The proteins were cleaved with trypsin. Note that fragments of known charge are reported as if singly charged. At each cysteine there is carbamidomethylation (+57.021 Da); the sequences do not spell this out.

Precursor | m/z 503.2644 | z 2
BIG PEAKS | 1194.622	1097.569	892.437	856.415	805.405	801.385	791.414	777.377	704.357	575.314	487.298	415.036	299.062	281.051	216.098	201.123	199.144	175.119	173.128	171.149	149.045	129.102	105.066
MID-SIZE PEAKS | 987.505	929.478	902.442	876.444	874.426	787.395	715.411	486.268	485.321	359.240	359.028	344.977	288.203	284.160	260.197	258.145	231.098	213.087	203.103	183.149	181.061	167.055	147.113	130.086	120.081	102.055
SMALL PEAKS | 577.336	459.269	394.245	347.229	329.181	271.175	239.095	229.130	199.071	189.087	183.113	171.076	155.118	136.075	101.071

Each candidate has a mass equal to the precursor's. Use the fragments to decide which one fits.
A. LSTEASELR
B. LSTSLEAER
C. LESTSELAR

The answer is A.

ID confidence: confident
Marked peaks: 102.06: imm E; 173.13: a2; 175.12: y1; 183.11: b2-H2O; 201.12: b2; 271.18: y2-NH3; 284.16: b3-H2O; 288.20: y2; 486.27: y4-H2O; 575.31: y5; 704.36: y6; 787.40: y7-H2O; 805.41: y7; 874.43: y8-H2O; 892.44: y8